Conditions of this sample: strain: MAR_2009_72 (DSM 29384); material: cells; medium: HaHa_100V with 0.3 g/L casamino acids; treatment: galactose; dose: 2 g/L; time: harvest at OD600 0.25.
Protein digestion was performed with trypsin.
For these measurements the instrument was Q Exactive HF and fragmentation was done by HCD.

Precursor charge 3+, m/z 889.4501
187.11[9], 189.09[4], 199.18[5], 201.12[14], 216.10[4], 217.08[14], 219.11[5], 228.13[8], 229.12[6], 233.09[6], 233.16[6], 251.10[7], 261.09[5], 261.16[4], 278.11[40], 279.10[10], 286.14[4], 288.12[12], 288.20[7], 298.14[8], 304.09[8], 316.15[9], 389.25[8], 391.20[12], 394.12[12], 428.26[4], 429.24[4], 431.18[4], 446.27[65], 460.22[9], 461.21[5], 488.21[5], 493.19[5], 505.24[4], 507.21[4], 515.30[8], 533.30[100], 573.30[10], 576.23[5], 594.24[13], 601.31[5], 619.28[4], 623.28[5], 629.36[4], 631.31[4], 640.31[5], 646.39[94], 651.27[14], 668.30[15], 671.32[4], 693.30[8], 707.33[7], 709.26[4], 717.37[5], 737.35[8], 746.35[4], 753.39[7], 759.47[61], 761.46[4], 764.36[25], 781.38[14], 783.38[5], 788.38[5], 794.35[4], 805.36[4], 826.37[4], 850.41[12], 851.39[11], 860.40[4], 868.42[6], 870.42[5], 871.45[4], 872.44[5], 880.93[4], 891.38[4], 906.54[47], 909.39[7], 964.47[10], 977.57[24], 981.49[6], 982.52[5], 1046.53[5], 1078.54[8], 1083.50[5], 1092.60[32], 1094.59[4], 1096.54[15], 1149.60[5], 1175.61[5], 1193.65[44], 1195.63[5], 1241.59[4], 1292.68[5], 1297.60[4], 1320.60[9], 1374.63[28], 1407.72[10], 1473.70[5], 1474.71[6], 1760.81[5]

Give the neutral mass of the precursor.
2665.328 Da; that is (m/z − 1.00728) times 3.

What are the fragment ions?
533.30 is y5, 646.39 is y6, 446.27 is y4, 759.47 is y7, 906.54 is y8, 1193.65 is y11, 278.11 is b2, 1092.60 is y10, 1374.63 is b12, 764.36 is b7-NH3, 977.57 is y9, 1096.54 is b10, 668.30 is b6, 201.12 is internal-LS, 651.27 is b6-NH3, 217.08 is internal-TD, 781.38 is b7, 288.12 is internal-TDA, 394.12 is internal-DYD, 850.41 is b8-H2O, 391.20 is b3, 851.39 is b8-NH3, 964.47 is b9-NH3, 279.10 is internal-DY, 316.15 is internal-SLD, 389.25 is y3, 228.13 is internal-NI, 298.14 is internal-SLD-H2O, 515.30 is y5-H2O, 288.20 is y2, 251.10 is internal-DY-CO, 753.39 is a7, 1474.71 is b13 iso1, 868.42 is b8, 981.49 is b9, 233.16 is internal-FL-CO, 229.12 is internal-LD, 1473.70 is b13, 640.31 is a6, 1760.81 is b16, 488.21 is b5-NH3, 493.19 is internal-DYDV, 261.09 is b2-NH3, 219.11 is internal-AF, 507.21 is internal-LDYD, 428.26 is y4-H2O, 1241.59 is b11-H2O, 431.18 is internal-DVTD, 429.24 is y4-NH3, 261.16 is internal-FL, 505.24 is b5, 629.36 is y6-NH3, 189.09 is internal-TD-CO

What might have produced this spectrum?
YNIGGYLSLDYDVTDAFLLSGTIR (0.99)

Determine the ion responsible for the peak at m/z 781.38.
The peak at m/z 781.38 comes from b7, that is, the first 7 residues (YNIGGYL), charge 1+.

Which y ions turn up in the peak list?
y2, y3, y4, y5, y6, y7, y8, y9, y10 and y11.

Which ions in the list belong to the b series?
b2, b3, b5, b6, b7, b8, b9, b10, b12, b13 and b16.